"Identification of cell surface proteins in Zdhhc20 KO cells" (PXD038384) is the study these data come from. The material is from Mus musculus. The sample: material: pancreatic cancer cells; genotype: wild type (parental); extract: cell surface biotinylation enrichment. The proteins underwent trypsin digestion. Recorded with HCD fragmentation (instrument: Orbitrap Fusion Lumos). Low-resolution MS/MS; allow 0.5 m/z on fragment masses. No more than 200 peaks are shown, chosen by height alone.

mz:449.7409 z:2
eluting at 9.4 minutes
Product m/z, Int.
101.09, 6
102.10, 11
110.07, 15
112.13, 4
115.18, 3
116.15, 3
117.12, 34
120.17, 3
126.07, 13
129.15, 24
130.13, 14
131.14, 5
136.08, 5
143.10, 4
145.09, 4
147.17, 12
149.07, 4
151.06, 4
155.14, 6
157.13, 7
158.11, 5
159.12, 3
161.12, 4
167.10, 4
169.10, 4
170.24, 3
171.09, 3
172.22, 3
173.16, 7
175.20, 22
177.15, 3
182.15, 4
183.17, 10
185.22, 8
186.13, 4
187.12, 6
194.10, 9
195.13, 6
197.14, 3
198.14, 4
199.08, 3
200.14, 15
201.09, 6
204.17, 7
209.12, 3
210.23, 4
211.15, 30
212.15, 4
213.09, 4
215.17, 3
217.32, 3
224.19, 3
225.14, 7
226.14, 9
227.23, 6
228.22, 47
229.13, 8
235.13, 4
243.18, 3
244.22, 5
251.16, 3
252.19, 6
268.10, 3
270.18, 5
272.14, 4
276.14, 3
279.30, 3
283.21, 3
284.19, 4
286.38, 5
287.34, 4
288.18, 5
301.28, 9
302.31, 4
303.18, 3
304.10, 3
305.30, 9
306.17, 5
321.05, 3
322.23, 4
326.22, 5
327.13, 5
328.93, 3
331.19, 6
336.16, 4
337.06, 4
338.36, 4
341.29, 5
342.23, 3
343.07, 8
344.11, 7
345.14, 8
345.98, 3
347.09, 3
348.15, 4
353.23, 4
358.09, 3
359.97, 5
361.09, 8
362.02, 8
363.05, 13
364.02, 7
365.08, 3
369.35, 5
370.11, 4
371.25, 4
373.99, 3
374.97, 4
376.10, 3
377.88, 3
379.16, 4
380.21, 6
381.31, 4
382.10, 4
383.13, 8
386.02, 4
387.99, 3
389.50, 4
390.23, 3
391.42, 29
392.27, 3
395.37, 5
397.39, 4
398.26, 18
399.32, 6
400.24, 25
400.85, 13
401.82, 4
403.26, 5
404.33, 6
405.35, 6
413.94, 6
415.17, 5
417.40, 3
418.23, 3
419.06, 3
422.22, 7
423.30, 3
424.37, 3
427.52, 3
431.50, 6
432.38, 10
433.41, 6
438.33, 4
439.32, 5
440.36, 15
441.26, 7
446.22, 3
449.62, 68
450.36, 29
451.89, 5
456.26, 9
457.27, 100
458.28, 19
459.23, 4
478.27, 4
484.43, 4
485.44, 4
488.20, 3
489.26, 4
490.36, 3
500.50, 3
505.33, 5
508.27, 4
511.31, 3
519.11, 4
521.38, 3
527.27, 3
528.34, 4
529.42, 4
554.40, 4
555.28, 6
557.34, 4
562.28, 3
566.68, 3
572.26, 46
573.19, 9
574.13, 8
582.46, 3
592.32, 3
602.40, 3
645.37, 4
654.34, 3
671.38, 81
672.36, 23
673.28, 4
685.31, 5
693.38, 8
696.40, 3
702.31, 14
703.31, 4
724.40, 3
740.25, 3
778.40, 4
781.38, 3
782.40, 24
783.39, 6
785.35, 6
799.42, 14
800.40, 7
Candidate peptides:
  VQVDGPQR [secure, 99%]
Modifications: none | Monoisotopic mass: 897.4668 Da | Intensity explained: 30% | Protein match: Cysteine-rich motor neuron 1 protein (Crim1, Q9JLL0) | Taxon: Mus musculus | Precursor neutral mass: 897.467 Da
Labelled peaks:
457.27 y4
671.38 y6
228.22 b2
572.26 y5
211.15 b2-NH3
400.24 y3
782.40 y7-NH3
672.36 y6 isotope
175.20 y1
458.28 y4 isotope
200.14 a2
799.42 y7
573.19 y5 isotope
800.40 y7 isotope
783.39 y7-NH3 isotope
724.40 b7